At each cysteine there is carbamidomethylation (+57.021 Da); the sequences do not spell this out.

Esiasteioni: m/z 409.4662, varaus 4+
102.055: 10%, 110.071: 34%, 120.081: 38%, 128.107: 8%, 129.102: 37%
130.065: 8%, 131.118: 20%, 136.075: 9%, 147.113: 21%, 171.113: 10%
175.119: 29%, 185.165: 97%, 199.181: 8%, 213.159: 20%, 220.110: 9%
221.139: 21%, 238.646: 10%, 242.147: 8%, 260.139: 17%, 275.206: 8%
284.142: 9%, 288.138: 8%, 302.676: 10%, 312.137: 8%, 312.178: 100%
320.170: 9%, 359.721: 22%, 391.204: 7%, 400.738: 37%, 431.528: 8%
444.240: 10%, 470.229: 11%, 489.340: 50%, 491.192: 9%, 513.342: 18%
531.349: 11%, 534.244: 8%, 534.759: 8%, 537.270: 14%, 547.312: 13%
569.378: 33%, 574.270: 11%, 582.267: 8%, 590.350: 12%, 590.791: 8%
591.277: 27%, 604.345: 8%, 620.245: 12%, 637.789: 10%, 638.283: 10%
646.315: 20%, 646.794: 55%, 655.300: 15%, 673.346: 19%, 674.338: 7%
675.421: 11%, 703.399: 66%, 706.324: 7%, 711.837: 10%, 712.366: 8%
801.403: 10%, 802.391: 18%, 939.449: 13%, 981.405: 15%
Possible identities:
- IVLQNGAHEVFN[Deamidated]HR, confident, 99%
Modifications: deamidation on N12 | Formula: C72H111N23O21 | Precursor error: +2.0 ppm | Explained intensity: 43% | Protein match: Quinone oxidoreductase (CRYZ, Q08257) | Taxon: Homo sapiens | Neutral mass: 1633.836 Da
Interpreted peaks: 102.055 E immonium | 110.071 H immonium | 120.081 F immonium | 175.119 y1 | 185.165 a2 | 213.159 b2 | 242.147 internal LQ | 312.178 y2 | 470.229 y7^2+ | 574.270 y4 | 582.267 y10-18^2+ | 591.277 y10^2+ | 646.794 y11-17^2+ | 655.300 y11^2+ | 673.346 y5 | 711.837 y12^2+ | 802.391 y6 | 939.449 y7

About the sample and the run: Species: Homo sapiens. Proteolysis was carried out with trypsin. The data were collected using HCD fragmentation.